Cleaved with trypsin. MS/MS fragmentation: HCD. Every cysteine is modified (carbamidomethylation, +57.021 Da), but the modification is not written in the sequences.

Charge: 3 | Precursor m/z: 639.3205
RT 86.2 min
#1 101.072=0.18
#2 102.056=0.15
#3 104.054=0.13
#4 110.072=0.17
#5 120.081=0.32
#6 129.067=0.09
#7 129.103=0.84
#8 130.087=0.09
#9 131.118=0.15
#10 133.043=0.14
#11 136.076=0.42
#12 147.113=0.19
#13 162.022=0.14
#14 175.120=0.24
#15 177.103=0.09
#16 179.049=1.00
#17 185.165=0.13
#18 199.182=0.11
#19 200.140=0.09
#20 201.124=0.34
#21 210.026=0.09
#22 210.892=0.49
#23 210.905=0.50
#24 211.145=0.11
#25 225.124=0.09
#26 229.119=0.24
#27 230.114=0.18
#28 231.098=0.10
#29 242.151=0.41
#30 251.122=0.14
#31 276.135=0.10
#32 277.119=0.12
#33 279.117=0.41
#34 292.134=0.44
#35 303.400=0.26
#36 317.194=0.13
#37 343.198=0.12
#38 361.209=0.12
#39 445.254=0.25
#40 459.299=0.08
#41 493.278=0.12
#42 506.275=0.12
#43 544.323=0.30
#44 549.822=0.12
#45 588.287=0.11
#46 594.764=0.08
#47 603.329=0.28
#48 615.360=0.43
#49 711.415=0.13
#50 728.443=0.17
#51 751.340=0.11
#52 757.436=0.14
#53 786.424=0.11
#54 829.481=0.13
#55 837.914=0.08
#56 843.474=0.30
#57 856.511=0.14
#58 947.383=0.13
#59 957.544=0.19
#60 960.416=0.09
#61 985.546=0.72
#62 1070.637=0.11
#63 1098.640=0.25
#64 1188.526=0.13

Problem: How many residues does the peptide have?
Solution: Length: 17 residues.

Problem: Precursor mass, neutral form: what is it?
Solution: Applying (m/z − 1.00728) × 3 yields 1914.940 Da.

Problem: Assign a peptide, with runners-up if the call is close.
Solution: IQCADKEDIDIAVQAAR (probable, 90%)

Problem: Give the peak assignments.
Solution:
615.360 y6
242.151 b2
843.474 y8
544.323 y5
445.254 y4
175.120 y1
101.072 imm. Q
728.443 y7
102.056 imm. E
133.043 imm. C(cam)
317.194 y3
1188.526 b10
711.415 y7-NH3
225.124 b2-NH3
960.416 b8
594.764 b10 2+
837.914 y15 2+

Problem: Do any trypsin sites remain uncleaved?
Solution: The sequence shows 1: after K6.

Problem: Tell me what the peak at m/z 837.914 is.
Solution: m/z 837.914 = y15 2+; the last 15 residues (CADKEDIDIAVQAAR), charge 2+.

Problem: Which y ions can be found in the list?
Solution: y1, y3, y4, y5, y6, y7, y8 and y15.

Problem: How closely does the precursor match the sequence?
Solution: Taking 639.3229 as the calculated m/z, the error equals -3.8 ppm.